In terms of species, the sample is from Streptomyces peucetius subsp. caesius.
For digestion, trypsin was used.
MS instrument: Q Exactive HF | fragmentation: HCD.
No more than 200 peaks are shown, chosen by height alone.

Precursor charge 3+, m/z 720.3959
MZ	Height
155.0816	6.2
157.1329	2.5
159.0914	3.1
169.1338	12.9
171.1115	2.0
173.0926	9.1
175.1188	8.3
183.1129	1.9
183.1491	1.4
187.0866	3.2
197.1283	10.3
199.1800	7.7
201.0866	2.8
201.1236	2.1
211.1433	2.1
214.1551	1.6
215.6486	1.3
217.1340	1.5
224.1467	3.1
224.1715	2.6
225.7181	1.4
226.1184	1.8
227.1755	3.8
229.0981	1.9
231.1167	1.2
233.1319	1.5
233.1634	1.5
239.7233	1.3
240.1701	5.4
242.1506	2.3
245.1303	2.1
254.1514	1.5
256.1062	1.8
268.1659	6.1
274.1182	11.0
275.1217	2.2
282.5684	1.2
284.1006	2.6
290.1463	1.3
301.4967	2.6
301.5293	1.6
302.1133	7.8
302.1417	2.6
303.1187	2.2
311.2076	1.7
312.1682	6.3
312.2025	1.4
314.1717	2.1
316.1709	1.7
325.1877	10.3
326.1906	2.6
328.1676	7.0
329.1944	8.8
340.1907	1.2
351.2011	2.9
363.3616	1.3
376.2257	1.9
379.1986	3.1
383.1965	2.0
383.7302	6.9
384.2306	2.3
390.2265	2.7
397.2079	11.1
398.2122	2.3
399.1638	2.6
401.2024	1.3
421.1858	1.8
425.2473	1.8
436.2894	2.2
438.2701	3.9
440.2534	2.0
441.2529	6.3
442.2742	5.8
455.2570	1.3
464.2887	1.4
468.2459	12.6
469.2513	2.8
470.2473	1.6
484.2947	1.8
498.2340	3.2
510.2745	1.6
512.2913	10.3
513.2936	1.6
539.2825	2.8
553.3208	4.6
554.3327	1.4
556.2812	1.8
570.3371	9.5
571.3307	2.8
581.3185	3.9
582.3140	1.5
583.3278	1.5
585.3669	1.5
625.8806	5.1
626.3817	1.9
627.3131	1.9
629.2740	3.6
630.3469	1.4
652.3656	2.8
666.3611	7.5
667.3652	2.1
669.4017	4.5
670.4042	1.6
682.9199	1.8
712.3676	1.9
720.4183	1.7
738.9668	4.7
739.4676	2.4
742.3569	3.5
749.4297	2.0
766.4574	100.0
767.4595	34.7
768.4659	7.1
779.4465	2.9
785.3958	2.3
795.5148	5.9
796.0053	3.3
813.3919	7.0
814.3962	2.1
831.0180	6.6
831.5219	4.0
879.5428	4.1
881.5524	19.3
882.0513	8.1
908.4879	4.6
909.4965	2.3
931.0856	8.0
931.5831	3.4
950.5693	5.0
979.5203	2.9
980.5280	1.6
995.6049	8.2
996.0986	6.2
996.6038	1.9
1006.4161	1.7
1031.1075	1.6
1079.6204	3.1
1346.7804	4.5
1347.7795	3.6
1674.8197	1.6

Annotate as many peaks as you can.
175.1188,y(1) +R
329.1944,y(3) +PG
442.2742,y(4) +L
570.3371,y(5) +Q
669.4017,y(6) +V
766.4574,y(7) +P
383.7302,y(7)²⁺
879.5428,y(8) +I
950.5693,y(9) +A
1079.6204,y(10) +E
1346.7804,y(13) +PGI
302.1133,b(2) +DW
399.1638,b(3) +P
498.2340,b(4) +V
629.2740,b(5) +M
742.3569,b(6) +L
813.3919,b(7) +A
312.1682,y(3)-NH3
425.2473,y(4)-NH3
652.3656,y(6)-NH3
749.4297,y(7)-NH3
284.1006,b(2)-H2O
274.1182,a(2)
785.3958,a(7)
155.0816,int(PG)
169.1338,int(PV-CO)
171.1115,int(GI)
173.0926,int(EA-CO)
183.1491,int(IP-CO)
197.1283,int(PV)
201.0866,int(EA)
211.1433,int(IP)
214.1551,int(QL-CO)
226.1184,int(APG)
231.1167,int(VM)
242.1506,int(QL)
245.1303,int(ML)
268.1659,int(PGI)
314.1717,int(IEA)
316.1709,int(MLA)
325.1877,int(PVQ)
328.1676,int(PVM)
397.2079,int(PGIE)
438.2701,int(IPVQ)
441.2529,int(PVML)
468.2459,int(PGIEA)
512.2913,int(PVMLA)
159.0914,imm W
275.1217,a(2) iso1
303.1187,b(2) iso1
326.1906,int(PVQ) iso1
384.2306,y(7)²⁺ iso1
398.2122,int(PGIE) iso1
469.2513,int(PGIEA) iso1
513.2936,int(PVMLA) iso1
670.4042,y(6) iso1
767.4595,y(7) iso1
768.4659,y(7) iso2
814.3962,b(7) iso1
1347.7795,y(13) iso1

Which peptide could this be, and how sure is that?
- DWPVMLAPGIEAIPVQLPGR 99%

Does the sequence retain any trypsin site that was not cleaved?
Missed sites: 0.